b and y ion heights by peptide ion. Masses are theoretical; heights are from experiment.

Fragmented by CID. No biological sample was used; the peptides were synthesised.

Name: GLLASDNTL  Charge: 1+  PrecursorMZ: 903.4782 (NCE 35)
442.266 8 b5
462.219 3 y4
549.251 22 y5
557.293 17 b6
620.289 23 y6
671.336 22 b7
733.373 37 y7
772.384 100 b8
846.457 21 y8

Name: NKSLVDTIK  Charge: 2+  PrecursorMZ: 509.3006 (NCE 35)
147.113 1 y1
243.145 14 b2
260.197 1 y2
330.177 6 b3
361.245 19 y3
443.261 8 b4
452.279 13 y8^2
476.271 8 y4
542.330 3 b5
575.340 13 y5
657.357 13 b6
688.424 28 y6
758.404 5 b7
775.456 100 y7
871.488 6 b8

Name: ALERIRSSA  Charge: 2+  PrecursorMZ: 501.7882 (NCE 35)
185.128 3 b2
314.171 2 b3
345.206 21 y6^2
370.232 10 b6^2
409.728 3 y7^2
413.748 4 b7^2
420.220 4 y4
457.264 12 b8^2
466.270 100 y8^2
470.272 8 b4
533.304 8 y5
583.356 3 b5
689.405 6 y6
818.448 8 y7

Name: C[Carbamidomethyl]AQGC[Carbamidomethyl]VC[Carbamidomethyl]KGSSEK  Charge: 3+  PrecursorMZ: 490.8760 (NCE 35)
147.113 1 y1
232.075 11 b2
318.172 3 y6^2
360.134 11 b3
363.187 1 y3
398.187 7 y7^2
417.155 5 b4
447.721 8 y8^2
450.219 3 y4
507.241 12 y5
527.736 5 y9^2
556.247 98 y10^2
577.186 3 b5
598.236 2 b11^2
620.276 100 y11^2
635.336 6 y6
655.795 24 y12^2
662.758 5 b12^2
676.254 3 b6
795.367 4 y7
836.285 2 b7

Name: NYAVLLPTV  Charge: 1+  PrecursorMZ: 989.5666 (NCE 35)
316.187 2 y3
349.151 3 b3
429.271 4 y4
448.219 6 b4
542.355 3 y5
561.303 24 b5
641.423 1 y6
674.387 100 b6
712.460 1 y7
771.440 3 b7
872.488 22 b8

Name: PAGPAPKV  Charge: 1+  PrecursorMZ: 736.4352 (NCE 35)
226.119 35 b3
246.181 3 y2
323.171 5 b4
343.234 56 y3
394.208 96 b5
414.271 4 y4
491.261 13 b6
511.324 26 y5
568.345 100 y6
619.356 92 b7
639.382 18 y7

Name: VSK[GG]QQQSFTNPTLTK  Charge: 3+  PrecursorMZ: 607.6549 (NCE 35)
187.108 5 b2
248.160 9 y2
279.156 1 b4^2
280.176 2 y5^2
337.198 2 y6^2
343.185 9 b5^2
361.245 6 y3
387.721 6 y7^2
407.214 21 b6^2
429.246 12 b3
450.730 23 b7^2
461.256 8 y8^2
462.292 5 y4
504.772 6 y9^2
524.265 30 b8^2
557.304 28 b4
559.345 82 y5
568.801 17 y10^2
574.788 14 b9^2
631.810 19 b10^2
632.830 7 y11^2
673.388 50 y6
680.336 3 b11^2
685.363 18 b5
696.859 10 y12^2
730.860 3 b12^2
774.436 100 y7
787.402 5 b13^2
813.421 12 b6
817.928 34 y13^2
837.926 6 b14^2
861.444 44 y14^2
900.453 7 b7
921.504 49 y8
1008.536 44 y9
1047.522 4 b8
1136.595 3 y10

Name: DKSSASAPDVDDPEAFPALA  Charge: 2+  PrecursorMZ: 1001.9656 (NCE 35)
371.229 46 y4
489.230 5 b5
518.297 14 y5
576.262 5 b6
589.334 3 y6
594.754 3 b12^2
647.299 32 b7
718.377 1 y7
743.321 2 b15^2
744.352 4 b8
815.430 31 y8
816.855 13 b16^2
859.379 7 b9
865.381 4 b17^2
900.900 14 b18^2
930.457 9 y9
944.452 3 y19^2
957.442 55 b19^2
958.448 27 b10
1045.484 3 y10
1073.475 16 b11
1144.552 5 y11
1188.501 34 b12
1259.579 3 y12
1285.554 1 b13
1356.632 58 y13
1414.597 6 b14
1427.669 5 y14
1485.634 20 b15
1514.701 6 y15
1585.738 2 y16
1632.702 100 b16
1672.770 1 y17

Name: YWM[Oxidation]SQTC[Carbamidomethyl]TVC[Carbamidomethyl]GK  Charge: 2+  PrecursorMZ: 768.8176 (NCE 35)
350.150 30 b2
362.659 1 y6^2
364.165 59 y3
413.183 4 y7^2
463.233 21 y4
477.213 2 y8^2
497.185 25 b3
520.729 2 y9^2
564.281 27 y5
584.217 7 b4
594.246 23 y10^2
687.286 27 y11^2
712.276 45 b5
724.312 58 y6
813.324 15 b6
825.359 100 y7
953.418 20 y8
973.354 9 b7
1040.450 98 y9
1074.402 4 b8
1173.470 21 b9
1187.485 64 y10
1333.501 9 b10
1390.522 3 b11

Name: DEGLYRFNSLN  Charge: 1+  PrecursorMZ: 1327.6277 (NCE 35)
734.347 5 b6
881.415 2 b7
913.453 1 y7
995.458 3 b8
1082.490 4 b9
1083.558 30 y9
1195.574 100 b10
1212.601 83 y10

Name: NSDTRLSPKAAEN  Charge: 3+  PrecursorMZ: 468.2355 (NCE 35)
133.061 1 y1
202.082 11 b2
315.166 14 y6^2
317.109 4 b3
344.175 4 b6^2
358.682 5 y7^2
387.691 38 b7^2
404.178 3 y4
415.224 7 y8^2
418.157 9 b4
436.217 11 b8^2
493.275 1 y9^2
532.273 3 y5
535.783 4 b10^2
543.799 31 y10^2
571.302 8 b11^2
574.258 3 b5
601.312 100 y11^2
629.325 38 y6
635.823 54 b12^2
644.828 38 y12^2
687.342 3 b6
716.357 3 y7
774.374 8 b7

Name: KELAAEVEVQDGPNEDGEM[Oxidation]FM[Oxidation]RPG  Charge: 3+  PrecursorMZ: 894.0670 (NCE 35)
312.152 3 y5^2
329.193 24 y3
371.229 6 b3
385.670 3 y6^2
442.266 8 b4
450.191 3 y7^2
476.229 13 y4
478.702 3 y8^2
485.266 1 b9^2
513.303 14 b5
536.215 2 y9^2
549.295 3 b10^2
600.737 3 y10^2
606.809 8 b11^2
623.297 28 y5
635.320 7 b12^2
642.346 21 b6
657.758 3 y11^2
683.846 8 b13^2
706.284 56 y12^2
734.795 81 y13^2
740.868 11 b14^2
741.414 58 b7
770.332 30 y6
792.309 50 y14^2
805.389 39 b15^2
856.338 100 y15^2
862.902 25 b16^2
870.457 33 b8
899.375 5 y7
905.872 12 y16^2
956.396 46 y8
969.525 48 b9
970.393 55 y17^2
1019.928 23 y18^2
1029.452 20 b19^2
1071.423 38 y9
1084.449 14 y19^2
1097.584 32 b10
1102.986 12 b20^2
1119.968 5 y20^2
1155.486 7 y21^2
1176.504 50 b21^2
1200.466 11 y10
1212.028 3 y22^2
1212.611 44 b11
1254.554 93 b22^2
1269.632 24 b12
1276.549 3 y23^2
1314.509 3 y11
1366.685 2 b13
1411.562 8 y12
1468.583 7 y13
1480.728 3 b14
1583.610 4 y14
1609.770 1 b15
1711.669 1 y15